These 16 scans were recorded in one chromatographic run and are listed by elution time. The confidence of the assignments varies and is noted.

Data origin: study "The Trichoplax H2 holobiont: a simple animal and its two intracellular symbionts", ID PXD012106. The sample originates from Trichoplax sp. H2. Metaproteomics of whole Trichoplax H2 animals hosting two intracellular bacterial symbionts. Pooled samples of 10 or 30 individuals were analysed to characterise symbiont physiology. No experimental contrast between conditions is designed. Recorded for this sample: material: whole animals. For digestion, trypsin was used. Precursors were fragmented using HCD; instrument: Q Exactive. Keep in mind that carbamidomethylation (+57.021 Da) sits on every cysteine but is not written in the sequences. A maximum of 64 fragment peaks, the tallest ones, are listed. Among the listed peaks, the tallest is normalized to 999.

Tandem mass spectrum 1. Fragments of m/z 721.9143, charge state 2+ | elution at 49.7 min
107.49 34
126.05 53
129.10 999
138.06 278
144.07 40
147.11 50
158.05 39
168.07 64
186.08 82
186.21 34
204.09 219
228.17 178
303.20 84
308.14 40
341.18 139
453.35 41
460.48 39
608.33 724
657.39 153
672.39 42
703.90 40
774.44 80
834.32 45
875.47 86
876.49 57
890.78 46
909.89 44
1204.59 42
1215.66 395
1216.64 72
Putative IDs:
* VKPDKTGVVTDGVK (90%)
Monoisotopic mass: 1441.8140 Da; Precursor error: +0.0 ppm; Share of listed intensity explained: 66%
Peak identities:
107.49 34 none
126.05 53 none
129.10 999 y1-H2O
138.06 278 none
144.07 40 none
147.11 50 y1
158.05 39 none
168.07 64 none
186.08 82 none
186.21 34 none
204.09 219 none
228.17 178 b2
303.20 84 y3
308.14 40 none
341.18 139 int KPD
453.35 41 none
460.48 39 none
608.33 724 y12(2+)
657.39 153 none
672.39 42 y13(2+)
703.90 40 none
774.44 80 y8
834.32 45 none
875.47 86 y9
876.49 57 none
890.78 46 none
909.89 44 none
1204.59 42 none
1215.66 395 y12
1216.64 72 none

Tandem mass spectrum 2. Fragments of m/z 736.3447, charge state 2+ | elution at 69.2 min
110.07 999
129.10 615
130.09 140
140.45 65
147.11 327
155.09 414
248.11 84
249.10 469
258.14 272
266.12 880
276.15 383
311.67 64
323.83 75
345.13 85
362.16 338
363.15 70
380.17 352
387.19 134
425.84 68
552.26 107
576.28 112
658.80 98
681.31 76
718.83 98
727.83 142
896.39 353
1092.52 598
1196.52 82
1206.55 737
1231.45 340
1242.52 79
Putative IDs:
* HQNPVTNEFEEK (99%)
Monoisotopic mass: 1470.6739 Da; Precursor error: +0.6 ppm; Share of listed intensity explained: 85%
Peak identities:
110.07 999 imm H
129.10 615 y1-H2O
130.09 140 y1-NH3
140.45 65 none
147.11 327 y1
155.09 414 none
248.11 84 b2-H2O
249.10 469 b2-NH3
258.14 272 y2-H2O
266.12 880 b2
276.15 383 y2
311.67 64 none
323.83 75 none
345.13 85 none
362.16 338 b3-H2O
363.15 70 b3-NH3
380.17 352 b3
387.19 134 y3-H2O
425.84 68 none
552.26 107 y4
576.28 112 b5
658.80 98 y11-H2O(2+)
681.31 76 y5
718.83 98 none
727.83 142 prec-NH3(2+)
896.39 353 y7
1092.52 598 y9
1196.52 82 b10
1206.55 737 y10
1231.45 340 none
1242.52 79 none

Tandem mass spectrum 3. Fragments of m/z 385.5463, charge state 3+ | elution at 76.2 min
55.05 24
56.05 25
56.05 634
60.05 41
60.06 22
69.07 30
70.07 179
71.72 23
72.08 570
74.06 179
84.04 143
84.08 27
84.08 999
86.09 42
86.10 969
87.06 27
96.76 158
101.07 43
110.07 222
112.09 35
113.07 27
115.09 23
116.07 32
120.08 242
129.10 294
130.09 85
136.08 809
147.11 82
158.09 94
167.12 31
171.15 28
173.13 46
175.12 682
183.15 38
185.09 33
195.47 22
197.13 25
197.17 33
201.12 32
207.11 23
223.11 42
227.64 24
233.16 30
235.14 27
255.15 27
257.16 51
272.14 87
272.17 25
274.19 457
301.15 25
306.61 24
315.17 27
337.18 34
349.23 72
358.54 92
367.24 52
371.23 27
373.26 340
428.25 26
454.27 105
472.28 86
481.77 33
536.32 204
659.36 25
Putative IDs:
* KLETM[+15.9949]YVVR (99%)
Monoisotopic mass: 1153.6165 Da; Precursor error: +0.5 ppm; Share of listed intensity explained: 64%
Peak identities:
55.05 24 none
56.05 25 none
56.05 634 none
60.05 41 none
60.06 22 none
69.07 30 none
70.07 179 none
71.72 23 none
72.08 570 imm V
74.06 179 imm T
84.04 143 imm E-H2O
84.08 27 none
84.08 999 imm K-NH3
86.09 42 none
86.10 969 imm L/I
87.06 27 none
96.76 158 none
101.07 43 none
110.07 222 none
112.09 35 imm R-NH3
113.07 27 none
115.09 23 none
116.07 32 none
120.08 242 none
129.10 294 none
130.09 85 none
136.08 809 imm Y
147.11 82 none
158.09 94 y1-NH3
167.12 31 none
171.15 28 none
173.13 46 none
175.12 682 y1
183.15 38 none
185.09 33 none
195.47 22 none
197.13 25 none
197.17 33 none
201.12 32 none
207.11 23 none
223.11 42 none
227.64 24 b4-H2O(2+)
233.16 30 none
235.14 27 none
255.15 27 none
257.16 51 y2-NH3
272.14 87 none
272.17 25 none
274.19 457 y2
301.15 25 b5-H2O(2+)
306.61 24 none
315.17 27 none
337.18 34 none
349.23 72 none
358.54 92 none
367.24 52 none
371.23 27 b3
373.26 340 y3
428.25 26 none
454.27 105 b4-H2O
472.28 86 b4
481.77 33 none
536.32 204 y4
659.36 25 none

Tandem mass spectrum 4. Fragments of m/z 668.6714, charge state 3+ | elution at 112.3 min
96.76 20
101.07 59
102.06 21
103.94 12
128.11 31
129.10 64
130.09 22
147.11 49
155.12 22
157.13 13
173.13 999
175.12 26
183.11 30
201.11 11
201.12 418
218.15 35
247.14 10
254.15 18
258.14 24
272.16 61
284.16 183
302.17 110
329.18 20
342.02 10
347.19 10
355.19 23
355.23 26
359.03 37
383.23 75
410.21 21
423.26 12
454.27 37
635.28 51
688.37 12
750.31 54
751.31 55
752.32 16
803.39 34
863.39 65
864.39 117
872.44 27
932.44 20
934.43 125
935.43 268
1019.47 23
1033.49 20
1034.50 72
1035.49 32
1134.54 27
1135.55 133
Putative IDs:
* KSTNNVVEISEDGQSLQR (90%)
Monoisotopic mass: 2002.9920 Da; Precursor error: +0.2 ppm; Share of listed intensity explained: 6%
Peak identities:
96.76 20 none
101.07 59 imm Q
102.06 21 imm E
103.94 12 none
128.11 31 none
129.10 64 none
130.09 22 none
147.11 49 none
155.12 22 none
157.13 13 none
173.13 999 none
175.12 26 y1
183.11 30 none
201.11 11 none
201.12 418 none
218.15 35 none
247.14 10 none
254.15 18 none
258.14 24 none
272.16 61 none
284.16 183 none
302.17 110 none
329.18 20 none
342.02 10 none
347.19 10 none
355.19 23 none
355.23 26 none
359.03 37 none
383.23 75 none
410.21 21 none
423.26 12 none
454.27 37 none
635.28 51 none
688.37 12 y6
750.31 54 none
751.31 55 none
752.32 16 none
803.39 34 y7
863.39 65 none
864.39 117 none
872.44 27 b8
932.44 20 y8
934.43 125 none
935.43 268 none
1019.47 23 y9
1033.49 20 none
1034.50 72 none
1035.49 32 none
1134.54 27 none
1135.55 133 none

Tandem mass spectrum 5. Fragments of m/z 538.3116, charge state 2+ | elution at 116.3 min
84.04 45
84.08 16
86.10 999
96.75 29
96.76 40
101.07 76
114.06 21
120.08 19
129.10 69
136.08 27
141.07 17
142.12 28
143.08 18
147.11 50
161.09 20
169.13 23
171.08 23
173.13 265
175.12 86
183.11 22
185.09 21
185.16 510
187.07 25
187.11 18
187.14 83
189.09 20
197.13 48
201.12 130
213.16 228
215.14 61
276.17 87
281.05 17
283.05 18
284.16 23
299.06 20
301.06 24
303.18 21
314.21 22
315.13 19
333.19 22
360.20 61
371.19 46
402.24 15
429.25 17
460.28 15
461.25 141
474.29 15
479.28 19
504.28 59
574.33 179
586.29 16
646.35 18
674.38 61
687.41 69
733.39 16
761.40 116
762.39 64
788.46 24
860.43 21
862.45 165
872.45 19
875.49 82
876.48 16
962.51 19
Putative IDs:
* LSSTLLTGQR (99%)
Monoisotopic mass: 1074.6033 Da; Precursor error: +4.9 ppm; Share of listed intensity explained: 55%
Peak identities:
84.04 45 imm Q-NH3
84.08 16 none
86.10 999 imm L/I
96.75 29 none
96.76 40 none
101.07 76 imm Q
114.06 21 none
120.08 19 none
129.10 69 none
136.08 27 none
141.07 17 none
142.12 28 none
143.08 18 none
147.11 50 none
161.09 20 int ST-CO
169.13 23 none
171.08 23 int ST-H2O
173.13 265 a2
175.12 86 y1
183.11 22 b2-H2O
185.09 21 none
185.16 510 none
187.07 25 none
187.11 18 none
187.14 83 int TL-CO
189.09 20 int ST
197.13 48 int TL-H2O
201.12 130 b2
213.16 228 none
215.14 61 int TL
276.17 87 none
281.05 17 none
283.05 18 none
284.16 23 none
299.06 20 none
301.06 24 none
303.18 21 y2
314.21 22 none
315.13 19 none
333.19 22 none
360.20 61 y3
371.19 46 b4-H2O
402.24 15 none
429.25 17 y8-H2O(2+)
460.28 15 none
461.25 141 y4
474.29 15 none
479.28 19 none
504.28 59 none
574.33 179 y5
586.29 16 none
646.35 18 none
674.38 61 none
687.41 69 y6
733.39 16 none
761.40 116 none
762.39 64 none
788.46 24 y7
860.43 21 none
862.45 165 none
872.45 19 none
875.49 82 y8
876.48 16 none
962.51 19 y9

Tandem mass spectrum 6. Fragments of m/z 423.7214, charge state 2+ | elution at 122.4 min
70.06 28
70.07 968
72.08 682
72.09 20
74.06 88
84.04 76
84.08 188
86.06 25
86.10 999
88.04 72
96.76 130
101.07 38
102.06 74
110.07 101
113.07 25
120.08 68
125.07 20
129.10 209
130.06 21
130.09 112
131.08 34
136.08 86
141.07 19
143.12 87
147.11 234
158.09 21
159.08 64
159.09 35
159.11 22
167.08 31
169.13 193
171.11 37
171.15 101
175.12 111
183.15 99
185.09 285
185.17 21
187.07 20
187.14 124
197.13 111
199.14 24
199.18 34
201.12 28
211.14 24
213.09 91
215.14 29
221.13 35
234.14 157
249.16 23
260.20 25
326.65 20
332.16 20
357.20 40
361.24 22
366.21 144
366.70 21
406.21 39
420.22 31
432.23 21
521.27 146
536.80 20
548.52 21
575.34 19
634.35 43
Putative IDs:
* DPLTWSK (99%)
Monoisotopic mass: 845.4283 Da; Precursor error: -0.1 ppm; Share of listed intensity explained: 63%
Peak identities:
70.06 28 none
70.07 968 imm P
72.08 682 none
72.09 20 none
74.06 88 imm T
84.04 76 none
84.08 188 imm K-NH3
86.06 25 none
86.10 999 imm L/I
88.04 72 a1
96.76 130 none
101.07 38 none
102.06 74 none
110.07 101 none
113.07 25 none
120.08 68 none
125.07 20 none
129.10 209 y1-H2O
130.06 21 none
130.09 112 y1-NH3
131.08 34 none
136.08 86 none
141.07 19 none
143.12 87 none
147.11 234 y1
158.09 21 none
159.08 64 none
159.09 35 imm W
159.11 22 none
167.08 31 none
169.13 193 none
171.11 37 none
171.15 101 none
175.12 111 none
183.15 99 int PL-CO
185.09 285 a2
185.17 21 none
187.07 20 none
187.14 124 int LT-CO
197.13 111 int LT-H2O
199.14 24 none
199.18 34 none
201.12 28 none
211.14 24 int PL
213.09 91 b2
215.14 29 int LT
221.13 35 none
234.14 157 y2
249.16 23 none
260.20 25 none
326.65 20 none
332.16 20 none
357.20 40 y6-H2O(2+)
361.24 22 none
366.21 144 y6(2+)
366.70 21 none
406.21 39 none
420.22 31 y3
432.23 21 none
521.27 146 y4
536.80 20 none
548.52 21 none
575.34 19 none
634.35 43 y5

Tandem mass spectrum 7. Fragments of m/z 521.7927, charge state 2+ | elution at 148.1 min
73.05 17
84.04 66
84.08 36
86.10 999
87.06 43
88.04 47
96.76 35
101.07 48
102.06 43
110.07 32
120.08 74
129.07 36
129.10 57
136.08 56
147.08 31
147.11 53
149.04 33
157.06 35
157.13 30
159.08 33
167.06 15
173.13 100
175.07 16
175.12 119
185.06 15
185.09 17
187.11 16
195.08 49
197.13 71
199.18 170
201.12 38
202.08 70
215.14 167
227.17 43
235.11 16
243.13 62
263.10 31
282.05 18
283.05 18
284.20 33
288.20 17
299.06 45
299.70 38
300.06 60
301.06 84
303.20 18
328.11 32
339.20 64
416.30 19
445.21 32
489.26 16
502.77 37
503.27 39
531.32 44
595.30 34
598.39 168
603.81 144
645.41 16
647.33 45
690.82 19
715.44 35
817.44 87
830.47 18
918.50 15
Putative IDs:
* ETDVPIQLK (45%)
* ETDVPLQLK (45%)
* something else (10%)
These differ only by I and L, which have the same mass.
Peak identities for the first candidate:
73.05 17 none
84.04 66 imm E-H2O
84.08 36 imm K-NH3
86.10 999 imm L/I
87.06 43 none
88.04 47 imm D
96.76 35 none
101.07 48 imm Q
102.06 43 a1
110.07 32 none
120.08 74 none
129.07 36 none
129.10 57 y1-H2O
136.08 56 none
147.08 31 none
147.11 53 y1
149.04 33 none
157.06 35 none
157.13 30 none
159.08 33 none
167.06 15 none
173.13 100 none
175.07 16 none
175.12 119 none
185.06 15 none
185.09 17 none
187.11 16 none
195.08 49 none
197.13 71 none
199.18 170 none
201.12 38 none
202.08 70 none
215.14 167 none
227.17 43 none
235.11 16 none
243.13 62 none
263.10 31 none
282.05 18 none
283.05 18 none
284.20 33 none
288.20 17 none
299.06 45 none
299.70 38 y5(2+)
300.06 60 none
301.06 84 none
303.20 18 none
328.11 32 b3-H2O
339.20 64 int PIQ
416.30 19 none
445.21 32 none
489.26 16 none
502.77 37 none
503.27 39 none
531.32 44 none
595.30 34 none
598.39 168 y5
603.81 144 none
645.41 16 none
647.33 45 none
690.82 19 none
715.44 35 none
817.44 87 none
830.47 18 none
918.50 15 none

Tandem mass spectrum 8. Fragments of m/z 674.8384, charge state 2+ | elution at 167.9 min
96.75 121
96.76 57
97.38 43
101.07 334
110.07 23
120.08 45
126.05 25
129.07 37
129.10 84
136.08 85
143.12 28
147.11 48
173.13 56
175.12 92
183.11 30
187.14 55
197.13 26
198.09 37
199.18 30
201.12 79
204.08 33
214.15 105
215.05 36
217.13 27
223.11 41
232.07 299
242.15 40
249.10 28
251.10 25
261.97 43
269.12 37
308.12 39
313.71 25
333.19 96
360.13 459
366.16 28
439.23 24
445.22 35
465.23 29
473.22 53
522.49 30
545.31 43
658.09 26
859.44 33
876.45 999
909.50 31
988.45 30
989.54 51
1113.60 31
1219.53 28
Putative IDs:
* ACQIPFSPSSVR (99%)
Monoisotopic mass: 1347.6605 Da; Precursor error: +1.3 ppm; Share of listed intensity explained: 63%
Peak identities:
96.75 121 none
96.76 57 none
97.38 43 none
101.07 334 imm Q
110.07 23 none
120.08 45 imm F
126.05 25 none
129.07 37 none
129.10 84 none
136.08 85 none
143.12 28 none
147.11 48 none
173.13 56 none
175.12 92 y1
183.11 30 none
187.14 55 none
197.13 26 none
198.09 37 none
199.18 30 none
201.12 79 none
204.08 33 a2
214.15 105 int QI-CO
215.05 36 none
217.13 27 none
223.11 41 none
232.07 299 b2
242.15 40 int QI
249.10 28 none
251.10 25 none
261.97 43 none
269.12 37 none
308.12 39 none
313.71 25 none
333.19 96 none
360.13 459 b3
366.16 28 none
439.23 24 none
445.22 35 none
465.23 29 none
473.22 53 b4
522.49 30 none
545.31 43 y5
658.09 26 none
859.44 33 y8-NH3
876.45 999 y8
909.50 31 none
988.45 30 b9
989.54 51 y9
1113.60 31 none
1219.53 28 none

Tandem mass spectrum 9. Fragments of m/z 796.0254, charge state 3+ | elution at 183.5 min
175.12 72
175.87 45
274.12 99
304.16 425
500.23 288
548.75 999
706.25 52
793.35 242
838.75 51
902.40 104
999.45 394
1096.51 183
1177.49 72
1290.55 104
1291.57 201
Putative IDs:
* LCADDMVKDELPPGAGSNPDER (90%)
Monoisotopic mass: 2385.0577 Da; Precursor error: -1.4 ppm; Share of listed intensity explained: 81%
Peak identities:
175.12 72 y1
175.87 45 none
274.12 99 b2
304.16 425 y2
500.23 288 y10(2+)
548.75 999 y11(2+)
706.25 52 b6
793.35 242 none
838.75 51 none
902.40 104 y9
999.45 394 y10
1096.51 183 y11
1177.49 72 b10
1290.55 104 none
1291.57 201 none

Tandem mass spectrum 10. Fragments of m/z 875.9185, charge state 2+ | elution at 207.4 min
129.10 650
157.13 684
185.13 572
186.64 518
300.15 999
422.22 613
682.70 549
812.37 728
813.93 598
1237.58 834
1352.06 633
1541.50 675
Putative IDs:
* ALDAGSPDLVSLCSM[+15.9949]AK (60%)
* something else (40%)
Peak identities:
129.10 650 y1-H2O
157.13 684 a2
185.13 572 b2
186.64 518 none
300.15 999 b3
422.22 613 none
682.70 549 none
812.37 728 y7
813.93 598 none
1237.58 834 none
1352.06 633 none
1541.50 675 none

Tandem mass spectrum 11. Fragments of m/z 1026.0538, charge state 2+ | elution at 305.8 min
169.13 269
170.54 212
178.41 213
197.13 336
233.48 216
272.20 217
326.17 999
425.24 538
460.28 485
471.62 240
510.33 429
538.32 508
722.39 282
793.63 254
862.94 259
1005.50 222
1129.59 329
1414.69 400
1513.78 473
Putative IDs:
* VPIDIVDGINDQQALELAK (90%)
Monoisotopic mass: 2050.0946 Da; Precursor error: -0.8 ppm; Share of listed intensity explained: 67%
Peak identities:
169.13 269 a2
170.54 212 none
178.41 213 none
197.13 336 b2
233.48 216 none
272.20 217 none
326.17 999 int PID
425.24 538 b4
460.28 485 y4
471.62 240 none
510.33 429 a5
538.32 508 b5
722.39 282 none
793.63 254 none
862.94 259 y16-NH3(2+)
1005.50 222 none
1129.59 329 y10
1414.69 400 none
1513.78 473 y14

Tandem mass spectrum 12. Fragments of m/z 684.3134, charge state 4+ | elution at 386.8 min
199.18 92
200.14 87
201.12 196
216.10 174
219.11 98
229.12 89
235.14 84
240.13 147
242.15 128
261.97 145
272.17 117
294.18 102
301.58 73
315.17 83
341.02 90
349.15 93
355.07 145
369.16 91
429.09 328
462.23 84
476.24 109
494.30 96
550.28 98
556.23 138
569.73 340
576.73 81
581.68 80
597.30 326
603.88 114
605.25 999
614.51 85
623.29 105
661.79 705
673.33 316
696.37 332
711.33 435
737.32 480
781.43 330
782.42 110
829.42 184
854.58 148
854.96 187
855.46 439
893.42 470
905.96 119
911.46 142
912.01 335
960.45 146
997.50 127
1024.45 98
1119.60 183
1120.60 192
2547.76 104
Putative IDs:
* GIHDDHSDNFAIVFAAMGVNM[+15.9949]ETAR (90%)
Monoisotopic mass: 2733.2275 Da; Precursor error: -1.1 ppm; Share of listed intensity explained: 41%
Peak identities:
199.18 92 none
200.14 87 none
201.12 196 none
216.10 174 none
219.11 98 none
229.12 89 none
235.14 84 none
240.13 147 none
242.15 128 none
261.97 145 none
272.17 117 none
294.18 102 none
301.58 73 none
315.17 83 none
341.02 90 none
349.15 93 none
355.07 145 none
369.16 91 y6(2+)
429.09 328 none
462.23 84 none
476.24 109 y4
494.30 96 none
550.28 98 none
556.23 138 none
569.73 340 b10(2+)
576.73 81 none
581.68 80 none
597.30 326 none
603.88 114 none
605.25 999 b11(2+)
614.51 85 none
623.29 105 y5
661.79 705 b12(2+)
673.33 316 y6-CH4SO
696.37 332 none
711.33 435 b13(2+)
737.32 480 y6
781.43 330 none
782.42 110 none
829.42 184 y8-CH4SO
854.58 148 none
854.96 187 none
855.46 439 none
893.42 470 y8
905.96 119 none
911.46 142 none
912.01 335 none
960.45 146 none
997.50 127 none
1024.45 98 y9
1119.60 183 none
1120.60 192 none
2547.76 104 none

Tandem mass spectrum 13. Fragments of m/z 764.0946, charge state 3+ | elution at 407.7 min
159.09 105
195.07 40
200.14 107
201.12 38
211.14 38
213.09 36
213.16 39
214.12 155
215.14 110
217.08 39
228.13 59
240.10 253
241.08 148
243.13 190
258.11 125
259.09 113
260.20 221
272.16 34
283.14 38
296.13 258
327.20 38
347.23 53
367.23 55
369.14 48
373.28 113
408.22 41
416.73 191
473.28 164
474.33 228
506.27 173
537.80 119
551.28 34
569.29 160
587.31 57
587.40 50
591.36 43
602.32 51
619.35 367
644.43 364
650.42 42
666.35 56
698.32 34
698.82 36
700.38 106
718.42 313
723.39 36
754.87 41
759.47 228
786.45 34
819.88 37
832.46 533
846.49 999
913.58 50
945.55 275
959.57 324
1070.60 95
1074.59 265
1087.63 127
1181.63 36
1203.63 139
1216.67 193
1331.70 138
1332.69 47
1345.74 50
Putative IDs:
* TGHPLIVNLEEQLSDGLTLIK (99%)
Monoisotopic mass: 2289.2580 Da; Precursor error: +1.7 ppm; Share of listed intensity explained: 86%
Peak identities:
159.09 105 none
195.07 40 none
200.14 107 int NL-CO
201.12 38 int LS
211.14 38 int PL
213.09 36 none
213.16 39 int IV
214.12 155 int VN
215.14 110 int LT
217.08 39 none
228.13 59 int NL
240.10 253 int EQ-H2O
241.08 148 int EE-H2O
243.13 190 int LE
258.11 125 int EQ
259.09 113 int EE
260.20 221 y2
272.16 34 int GLT
283.14 38 none
296.13 258 b3
327.20 38 int IVN
347.23 53 none
367.23 55 none
369.14 48 none
373.28 113 y3
408.22 41 b8-NH3(2+)
416.73 191 b8(2+)
473.28 164 b9(2+)
474.33 228 y4
506.27 173 b5
537.80 119 b10(2+)
551.28 34 none
569.29 160 none
587.31 57 none
587.40 50 y5
591.36 43 a6
602.32 51 b11(2+)
619.35 367 b6
644.43 364 y6
650.42 42 none
666.35 56 b12(2+)
698.32 34 none
698.82 36 none
700.38 106 none
718.42 313 b7
723.39 36 none
754.87 41 none
759.47 228 y7
786.45 34 none
819.88 37 none
832.46 533 b8
846.49 999 y8
913.58 50 none
945.55 275 b9
959.57 324 y9
1070.60 95 y10-NH3
1074.59 265 b10
1087.63 127 y10
1181.63 36 none
1203.63 139 b11
1216.67 193 y11
1331.70 138 b12
1332.69 47 none
1345.74 50 none

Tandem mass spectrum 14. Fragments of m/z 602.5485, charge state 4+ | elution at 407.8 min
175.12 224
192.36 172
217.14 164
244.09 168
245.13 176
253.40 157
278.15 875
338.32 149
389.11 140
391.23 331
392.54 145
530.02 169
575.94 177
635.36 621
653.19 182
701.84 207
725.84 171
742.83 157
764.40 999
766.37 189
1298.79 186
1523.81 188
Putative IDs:
* VCNHLLDKYEEEIEMLLMK (60%)
* something else (40%)
Peak identities:
175.12 224 none
192.36 172 none
217.14 164 int ML-CO
244.09 168 none
245.13 176 int ML
253.40 157 none
278.15 875 y2
338.32 149 none
389.11 140 none
391.23 331 y3
392.54 145 none
530.02 169 none
575.94 177 none
635.36 621 y5
653.19 182 none
701.84 207 none
725.84 171 none
742.83 157 none
764.40 999 y6
766.37 189 none
1298.79 186 none
1523.81 188 none

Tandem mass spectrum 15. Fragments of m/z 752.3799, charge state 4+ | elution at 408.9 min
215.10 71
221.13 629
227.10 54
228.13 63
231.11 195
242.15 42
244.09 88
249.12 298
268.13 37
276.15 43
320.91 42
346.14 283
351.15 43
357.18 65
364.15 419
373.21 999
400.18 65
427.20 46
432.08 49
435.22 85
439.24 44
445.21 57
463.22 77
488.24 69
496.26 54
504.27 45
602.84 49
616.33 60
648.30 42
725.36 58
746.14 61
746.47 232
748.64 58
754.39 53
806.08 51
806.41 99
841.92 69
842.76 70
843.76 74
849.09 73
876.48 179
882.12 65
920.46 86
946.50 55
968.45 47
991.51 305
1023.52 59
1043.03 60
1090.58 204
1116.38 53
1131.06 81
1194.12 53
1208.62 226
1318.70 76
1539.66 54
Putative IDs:
* FTDVQGVDEAKQELQDIVDFLKDPEK (99%)
Monoisotopic mass: 3005.4870 Da; Precursor error: +1.2 ppm; Share of listed intensity explained: 74%
Peak identities:
215.10 71 int DV
221.13 629 a2
227.10 54 int PE
228.13 63 int VQ
231.11 195 b2-H2O
242.15 42 int LQ
244.09 88 int QD
249.12 298 b2
268.13 37 none
276.15 43 y2
320.91 42 none
346.14 283 b3-H2O
351.15 43 none
357.18 65 int LQD
364.15 419 b3
373.21 999 y3
400.18 65 int DVQG
427.20 46 none
432.08 49 none
435.22 85 a4
439.24 44 none
445.21 57 b4-H2O
463.22 77 b4
488.24 69 y4
496.26 54 y8(2+)
504.27 45 none
602.84 49 none
616.33 60 y5
648.30 42 b6
725.36 58 none
746.14 61 none
746.47 232 none
748.64 58 none
754.39 53 none
806.08 51 y21(3+)
806.41 99 y21(3+)+i
841.92 69 none
842.76 70 none
843.76 74 none
849.09 73 none
876.48 179 y7
882.12 65 none
920.46 86 none
946.50 55 none
968.45 47 none
991.51 305 y8
1023.52 59 none
1043.03 60 none
1090.58 204 y9
1116.38 53 none
1131.06 81 none
1194.12 53 none
1208.62 226 y21(2+)
1318.70 76 y11
1539.66 54 none

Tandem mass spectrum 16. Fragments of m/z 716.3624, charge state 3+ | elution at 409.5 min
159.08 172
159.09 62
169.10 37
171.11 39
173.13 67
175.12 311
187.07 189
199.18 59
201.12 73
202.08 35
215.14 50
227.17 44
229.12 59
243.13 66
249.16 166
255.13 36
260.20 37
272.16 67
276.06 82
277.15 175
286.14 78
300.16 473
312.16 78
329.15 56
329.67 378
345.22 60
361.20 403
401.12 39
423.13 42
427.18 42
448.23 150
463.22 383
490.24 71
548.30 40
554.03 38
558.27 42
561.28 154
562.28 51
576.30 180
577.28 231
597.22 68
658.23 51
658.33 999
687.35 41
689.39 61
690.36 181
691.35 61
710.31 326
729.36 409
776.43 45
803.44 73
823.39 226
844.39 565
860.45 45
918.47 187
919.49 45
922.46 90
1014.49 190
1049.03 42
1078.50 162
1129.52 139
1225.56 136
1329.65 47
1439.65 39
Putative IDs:
* DAIYLLESLDGLDAPAEWR (99%)
Monoisotopic mass: 2146.0582 Da; Precursor error: +3.3 ppm; Share of listed intensity explained: 68%
Peak identities:
159.08 172 a2
159.09 62 imm W
169.10 37 int AP
171.11 39 int GL
173.13 67 int SL-CO
175.12 311 y1
187.07 189 b2
199.18 59 int LL-CO
201.12 73 int SL
202.08 35 none
215.14 50 int LE-CO
227.17 44 int LL
229.12 59 int LD
243.13 66 int LE
249.16 166 int IY-CO
255.13 36 none
260.20 37 none
272.16 67 a3
276.06 82 none
277.15 175 int IY
286.14 78 int LDG
300.16 473 b3
312.16 78 none
329.15 56 none
329.67 378 y5(2+)
345.22 60 none
361.20 403 y2
401.12 39 none
423.13 42 none
427.18 42 none
448.23 150 none
463.22 383 b4
490.24 71 y3
548.30 40 none
554.03 38 none
558.27 42 none
561.28 154 y4
562.28 51 none
576.30 180 b5
577.28 231 none
597.22 68 none
658.23 51 none
658.33 999 y5
687.35 41 none
689.39 61 b6
690.36 181 none
691.35 61 none
710.31 326 none
729.36 409 y6
776.43 45 none
803.44 73 none
823.39 226 none
844.39 565 y7
860.45 45 none
918.47 187 none
919.49 45 none
922.46 90 none
1014.49 190 y9
1049.03 42 none
1078.50 162 none
1129.52 139 y10
1225.56 136 none
1329.65 47 y12
1439.65 39 none
Looks chimeric with: DAHDSALIVFCDLIECIR (3+), giving y3 (448.23), y4 (577.28), b6 (597.22), y5 (690.36), b7 (710.31), y6 (803.44), b8 (823.39), y7 (918.47), b9 (922.46), y8 (1078.50), y9 (1225.56)